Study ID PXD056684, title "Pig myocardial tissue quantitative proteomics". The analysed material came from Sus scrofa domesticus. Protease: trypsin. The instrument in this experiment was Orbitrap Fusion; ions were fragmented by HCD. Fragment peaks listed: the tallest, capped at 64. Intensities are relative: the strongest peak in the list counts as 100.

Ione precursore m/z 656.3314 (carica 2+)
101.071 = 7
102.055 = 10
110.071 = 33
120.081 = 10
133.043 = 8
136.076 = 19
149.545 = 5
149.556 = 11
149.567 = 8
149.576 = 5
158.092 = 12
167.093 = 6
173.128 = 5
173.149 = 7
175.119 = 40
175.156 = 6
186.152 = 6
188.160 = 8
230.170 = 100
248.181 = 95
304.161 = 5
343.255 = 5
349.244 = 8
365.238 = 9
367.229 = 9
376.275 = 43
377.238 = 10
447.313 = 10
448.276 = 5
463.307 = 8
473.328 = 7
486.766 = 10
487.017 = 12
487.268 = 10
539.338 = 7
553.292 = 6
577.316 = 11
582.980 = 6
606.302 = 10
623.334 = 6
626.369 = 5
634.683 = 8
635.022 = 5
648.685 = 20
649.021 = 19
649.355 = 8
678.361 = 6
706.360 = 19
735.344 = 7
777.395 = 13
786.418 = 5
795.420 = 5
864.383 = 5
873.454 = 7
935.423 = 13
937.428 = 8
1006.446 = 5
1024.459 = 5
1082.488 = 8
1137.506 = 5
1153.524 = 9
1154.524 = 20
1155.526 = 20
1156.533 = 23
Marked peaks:
175.119: y(1)+
606.302: y(5)+
735.344: y(6)+
864.383: y(7)+
935.423: y(8)+
377.238: b(1)+
448.276: b(2)+
577.316: b(3)+
706.360: b(4)+
777.395: b(5)+
937.428: b(6)+
1024.459: b(7)+
158.092: y(1)-NH3+
1006.446: b(7)-H2O+
349.244: a(1)+
678.361: a(4)+
102.055: imm E
120.081: imm F
133.043: imm C(cam)
230.170: intact tag
Match: (tmt)-FAEEAC(cam)SLR
Conf.: very strong, 99%
Mods: a TMT 6/10/11-plex tag on the N-terminus and carbamidomethylation on C6
Molecular formula: C53[13C]4H91N14[15N]O18S
Calculated mass: 1310.6492 Da
Intensity explained: 36%
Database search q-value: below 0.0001
Precursor neutral mass: 1310.648 Da